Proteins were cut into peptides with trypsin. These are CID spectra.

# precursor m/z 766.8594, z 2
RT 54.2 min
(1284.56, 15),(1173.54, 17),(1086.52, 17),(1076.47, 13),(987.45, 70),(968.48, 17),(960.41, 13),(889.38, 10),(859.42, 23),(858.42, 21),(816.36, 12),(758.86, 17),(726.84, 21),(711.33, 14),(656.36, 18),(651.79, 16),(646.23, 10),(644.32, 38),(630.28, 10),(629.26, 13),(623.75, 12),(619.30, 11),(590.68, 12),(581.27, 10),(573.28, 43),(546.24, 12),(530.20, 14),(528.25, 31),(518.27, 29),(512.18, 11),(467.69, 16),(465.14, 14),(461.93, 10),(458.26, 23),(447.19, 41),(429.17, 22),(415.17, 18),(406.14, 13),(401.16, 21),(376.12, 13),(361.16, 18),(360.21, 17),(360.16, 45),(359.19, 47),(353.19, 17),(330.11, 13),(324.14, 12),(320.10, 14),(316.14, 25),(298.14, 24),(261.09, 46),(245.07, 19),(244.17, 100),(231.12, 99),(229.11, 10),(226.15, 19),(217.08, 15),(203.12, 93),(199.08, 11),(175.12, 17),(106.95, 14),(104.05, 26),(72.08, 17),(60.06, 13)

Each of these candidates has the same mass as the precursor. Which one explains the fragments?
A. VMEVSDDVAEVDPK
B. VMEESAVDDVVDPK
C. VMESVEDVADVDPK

C.

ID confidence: very high
Ion assignments:
* 244.17 = y2
* 231.12 = b2
* 203.12 = a2
* 987.45 = y9
* 359.19 = y3
* 261.09 = int. ME
* 360.16 = b3
* 573.28 = y5
* 447.19 = b4
* 644.32 = y6
* 528.25 = b5-H2O
* 104.05 = Imm-M
* 458.26 = y4
* 859.42 = y8 13C
* 429.17 = b4-H2O
* 858.42 = y8
* 226.15 = y2-H2O
* 1173.54 = y11
* 1086.52 = y10
* 72.08 = Imm-V
* 651.79 = y12++
* 217.08 = int. ES
* 960.41 = b9
* 889.38 = b8